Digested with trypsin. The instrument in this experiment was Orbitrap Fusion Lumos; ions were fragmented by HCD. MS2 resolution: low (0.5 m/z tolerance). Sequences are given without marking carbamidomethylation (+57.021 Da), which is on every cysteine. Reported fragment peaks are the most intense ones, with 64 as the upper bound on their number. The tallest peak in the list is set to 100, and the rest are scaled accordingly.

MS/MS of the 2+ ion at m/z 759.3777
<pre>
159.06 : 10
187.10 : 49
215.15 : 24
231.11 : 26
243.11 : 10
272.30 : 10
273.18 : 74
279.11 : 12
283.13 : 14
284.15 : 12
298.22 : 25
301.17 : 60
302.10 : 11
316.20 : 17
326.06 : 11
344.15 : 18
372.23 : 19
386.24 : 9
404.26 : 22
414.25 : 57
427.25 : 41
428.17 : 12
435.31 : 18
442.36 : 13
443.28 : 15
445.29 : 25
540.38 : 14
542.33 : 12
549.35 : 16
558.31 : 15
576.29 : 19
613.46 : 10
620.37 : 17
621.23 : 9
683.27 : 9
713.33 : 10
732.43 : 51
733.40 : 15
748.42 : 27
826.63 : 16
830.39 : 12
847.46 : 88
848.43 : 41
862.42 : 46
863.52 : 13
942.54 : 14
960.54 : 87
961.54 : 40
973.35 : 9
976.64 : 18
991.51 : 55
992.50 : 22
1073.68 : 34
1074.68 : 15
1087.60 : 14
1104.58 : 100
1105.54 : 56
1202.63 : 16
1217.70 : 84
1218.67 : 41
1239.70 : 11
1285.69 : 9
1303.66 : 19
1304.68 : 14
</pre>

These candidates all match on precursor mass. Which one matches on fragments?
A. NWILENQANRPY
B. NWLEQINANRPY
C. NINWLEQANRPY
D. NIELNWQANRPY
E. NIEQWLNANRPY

(A)

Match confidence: 0.99
Peak identities:
159.06 immonium W
273.18 a(2)
279.11 y(2)
283.13 b(2)-H2O
301.17 b(2)
386.24 a(3)
414.25 b(3)
435.31 y(3)
549.35 y(4)
620.37 y(5)
621.23 y(5) M+1
748.42 y(6)
862.42 y(7)
863.52 y(7) M+1
991.51 y(8)
992.50 y(8) M+1
1087.60 y(9)-NH3
1104.58 y(9)
1105.54 y(9) M+1
1217.70 y(10)
1218.67 y(10) M+1
1239.70 b(10)